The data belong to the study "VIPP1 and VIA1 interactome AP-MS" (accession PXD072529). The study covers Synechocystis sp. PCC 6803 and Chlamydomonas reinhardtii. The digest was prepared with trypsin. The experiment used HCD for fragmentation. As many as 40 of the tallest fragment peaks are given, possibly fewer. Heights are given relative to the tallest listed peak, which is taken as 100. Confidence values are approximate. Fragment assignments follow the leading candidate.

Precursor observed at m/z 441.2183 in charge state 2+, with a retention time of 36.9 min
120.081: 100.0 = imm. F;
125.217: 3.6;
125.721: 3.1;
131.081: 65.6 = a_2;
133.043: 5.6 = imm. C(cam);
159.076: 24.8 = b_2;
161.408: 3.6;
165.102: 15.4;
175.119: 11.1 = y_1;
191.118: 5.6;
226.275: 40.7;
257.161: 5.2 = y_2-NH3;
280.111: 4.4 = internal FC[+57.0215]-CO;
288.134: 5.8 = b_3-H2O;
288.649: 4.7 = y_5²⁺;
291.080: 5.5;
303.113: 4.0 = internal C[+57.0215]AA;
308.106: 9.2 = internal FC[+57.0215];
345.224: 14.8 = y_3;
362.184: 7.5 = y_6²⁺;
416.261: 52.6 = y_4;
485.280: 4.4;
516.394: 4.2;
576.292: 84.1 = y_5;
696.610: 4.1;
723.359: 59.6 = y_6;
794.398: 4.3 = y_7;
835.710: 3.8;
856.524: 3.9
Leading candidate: SAFC[+57.0215]AAVR
Probability correct: 0.99
Alternatives: none close
Modifications: carbamidomethylation on C4
Elemental formula: C37H60N12O11S
Calculated monoisotopic mass: 880.4225 Da
Share of listed intensity explained: 83%
Bonds covered: 6 of 7
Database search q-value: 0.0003
Protein match: Uncharacterized protein (CHLRE_09g417200v5, A8J538)
Measured neutral mass: 880.422 Da
Order not fixed by the main ion series: A6-V7